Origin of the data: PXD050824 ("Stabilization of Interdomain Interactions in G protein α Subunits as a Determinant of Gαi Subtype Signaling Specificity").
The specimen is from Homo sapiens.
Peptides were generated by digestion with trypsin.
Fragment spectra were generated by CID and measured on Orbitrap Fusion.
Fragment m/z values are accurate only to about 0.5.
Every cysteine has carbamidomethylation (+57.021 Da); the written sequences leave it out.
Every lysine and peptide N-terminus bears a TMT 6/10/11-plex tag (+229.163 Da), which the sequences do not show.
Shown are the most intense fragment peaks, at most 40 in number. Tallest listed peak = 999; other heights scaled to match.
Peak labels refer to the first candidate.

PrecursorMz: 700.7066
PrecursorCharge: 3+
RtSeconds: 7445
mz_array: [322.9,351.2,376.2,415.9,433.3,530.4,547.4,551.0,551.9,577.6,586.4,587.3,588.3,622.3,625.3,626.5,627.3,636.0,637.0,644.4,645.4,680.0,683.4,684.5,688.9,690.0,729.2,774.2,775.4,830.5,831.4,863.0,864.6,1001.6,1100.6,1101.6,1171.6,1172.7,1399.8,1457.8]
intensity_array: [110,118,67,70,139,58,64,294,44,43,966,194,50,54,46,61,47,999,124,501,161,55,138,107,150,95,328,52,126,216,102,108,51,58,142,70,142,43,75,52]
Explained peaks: 376.2: y1 +K; 433.3: y2 +G; 547.4: y3 +N; 351.2: y5++ +GP; 830.5: y6 +E; 415.9: y6++; 775.4: b5; 1001.6: b7 +PE; 1100.6: b8 +V; 551.0: b8++; 1171.6: b9 +A; 586.4: b9++; 636.0: b10++ +V; 1399.8: b11 +E; 863.0: b15++; 530.4: y3-NH3; 683.4: y5-H2O; 322.9: y4++ or b4++; 644.4: y4 or b4; 729.2: y12++ or b12++; 831.4: y6 13C; 1101.6: b8 13C; 1172.7: b9 13C
Candidate sequences:
  LDADMPEVAVEGPNGK, probability 99%
Chemical formula: C85[13C]8H152N20[15N]2O30S; Calculated monoisotopic mass: 2099.0975 Da; Precursor mass error: +0.2 ppm; Backbone bonds with an ion: 9 of 15; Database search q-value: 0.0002; From protein: Neuroblast differentiation-associated protein AHNAK (AHNAK, Q09666); Taxon: Homo sapiens; Precursor neutral mass: 2099.098 Da; Order taken from the database: L1-M5, P6-E7, G12-P13